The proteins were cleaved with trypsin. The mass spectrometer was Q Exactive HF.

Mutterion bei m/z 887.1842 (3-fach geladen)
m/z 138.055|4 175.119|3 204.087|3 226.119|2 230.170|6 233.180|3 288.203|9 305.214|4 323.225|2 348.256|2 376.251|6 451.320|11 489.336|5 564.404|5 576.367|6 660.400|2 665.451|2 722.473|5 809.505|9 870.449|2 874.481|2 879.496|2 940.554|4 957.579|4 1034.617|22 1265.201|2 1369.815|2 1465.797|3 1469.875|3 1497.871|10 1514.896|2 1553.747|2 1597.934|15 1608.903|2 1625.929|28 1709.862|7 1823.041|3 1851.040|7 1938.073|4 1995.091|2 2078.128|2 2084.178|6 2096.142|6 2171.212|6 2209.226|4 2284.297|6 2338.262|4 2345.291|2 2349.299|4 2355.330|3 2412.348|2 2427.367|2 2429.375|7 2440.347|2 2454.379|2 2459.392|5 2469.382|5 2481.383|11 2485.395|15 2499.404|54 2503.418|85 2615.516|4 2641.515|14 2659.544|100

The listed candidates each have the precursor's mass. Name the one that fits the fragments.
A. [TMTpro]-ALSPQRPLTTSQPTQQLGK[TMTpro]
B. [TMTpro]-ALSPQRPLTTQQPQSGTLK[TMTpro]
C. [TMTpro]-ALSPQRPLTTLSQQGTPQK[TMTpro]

Option B, [TMTpro]-ALSPQRPLTTQQPQSGTLK[TMTpro].

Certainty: secure, 99%
Peak labels: y1 451.320, y2 564.404, y3 665.451, y4 722.473, y5 809.505, y7 1034.617, y16 2084.178, y17 2171.212, y18 2284.297, b1 376.251, b2 489.336, b3 576.367, b6 957.579, b10 1369.815, b11 1497.871, b12 1625.929, b14 1851.040, b15 1938.073, b16 1995.091, b17 2096.142, b18 2209.226, b6-NH3 940.554, b12-NH3 1608.903, b17-H2O 2078.128, a1 348.256, a11 1469.875, a12 1597.934, a14 1823.041, prec 2659.544, whole tag 305.214